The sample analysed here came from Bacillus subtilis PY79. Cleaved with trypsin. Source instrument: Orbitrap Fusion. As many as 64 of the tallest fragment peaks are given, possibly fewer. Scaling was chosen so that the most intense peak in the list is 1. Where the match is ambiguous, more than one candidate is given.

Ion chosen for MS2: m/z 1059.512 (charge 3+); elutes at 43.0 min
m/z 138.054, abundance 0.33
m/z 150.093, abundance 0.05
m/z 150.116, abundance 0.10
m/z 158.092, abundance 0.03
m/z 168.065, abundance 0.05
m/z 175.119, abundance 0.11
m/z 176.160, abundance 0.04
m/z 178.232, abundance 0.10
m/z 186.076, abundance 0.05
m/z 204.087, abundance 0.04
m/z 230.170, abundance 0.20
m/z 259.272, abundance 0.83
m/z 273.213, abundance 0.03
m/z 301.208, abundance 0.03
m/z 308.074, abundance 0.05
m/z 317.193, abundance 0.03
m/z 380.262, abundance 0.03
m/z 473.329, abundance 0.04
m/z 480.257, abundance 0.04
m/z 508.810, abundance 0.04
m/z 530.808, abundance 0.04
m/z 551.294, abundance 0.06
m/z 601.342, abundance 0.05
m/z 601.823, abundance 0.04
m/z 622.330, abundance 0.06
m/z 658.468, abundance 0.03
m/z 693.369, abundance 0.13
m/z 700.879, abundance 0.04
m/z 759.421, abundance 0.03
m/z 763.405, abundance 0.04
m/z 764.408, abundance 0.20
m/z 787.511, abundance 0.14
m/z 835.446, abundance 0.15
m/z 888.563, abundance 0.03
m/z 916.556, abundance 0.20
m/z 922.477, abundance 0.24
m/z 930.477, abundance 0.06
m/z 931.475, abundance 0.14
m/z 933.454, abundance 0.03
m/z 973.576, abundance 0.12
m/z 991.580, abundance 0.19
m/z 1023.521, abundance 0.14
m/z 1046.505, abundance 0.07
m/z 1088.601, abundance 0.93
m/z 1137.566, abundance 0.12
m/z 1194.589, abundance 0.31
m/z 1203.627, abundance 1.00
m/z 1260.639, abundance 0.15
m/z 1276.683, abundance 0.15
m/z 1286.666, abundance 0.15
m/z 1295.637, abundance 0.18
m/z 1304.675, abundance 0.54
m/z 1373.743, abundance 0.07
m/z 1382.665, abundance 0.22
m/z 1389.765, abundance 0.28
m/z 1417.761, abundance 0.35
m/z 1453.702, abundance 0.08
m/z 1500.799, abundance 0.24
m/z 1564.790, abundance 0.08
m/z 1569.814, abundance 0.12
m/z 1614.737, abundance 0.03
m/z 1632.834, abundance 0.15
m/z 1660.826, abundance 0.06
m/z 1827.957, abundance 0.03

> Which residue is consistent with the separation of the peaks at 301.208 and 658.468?
They sit 357.260 apart, and that matches lysine (K) with a TMT 6/10/11-plex tag (residue mass 357.258).

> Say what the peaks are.
158.092 y1-NH3 | 175.119 y1 | 230.170 tag ion | 273.213 a1 | 301.208 b1 | 317.193 y3 | 480.257 y4 | 551.294 y5 | 601.823 b7 2+ | 622.330 y6 | 658.468 b2 | 693.369 y7 | 764.408 y8 | 787.511 b3 | 835.446 y9 | 888.563 a4 | 916.556 b4 | 922.477 y10 | 973.576 b5 | 1023.521 y11 | 1137.566 y12 | 1194.589 y13 | 1286.666 b8-NH3 | 1295.637 y14 | 1382.665 y15 | 1453.702 y16

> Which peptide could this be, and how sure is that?
(+229.16)-AK(+229.16)EEGNDTIM(+15.99)C(+57.02)ASTGNTSAAAAAYAAR
Posterior probability: 90%

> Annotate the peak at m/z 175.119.
You are looking at y1 at m/z 175.119, which corresponds to the last residue (R), charge 1+.

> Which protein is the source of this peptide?
Threonine synthase (thrC, P04990), residues 70 to 96.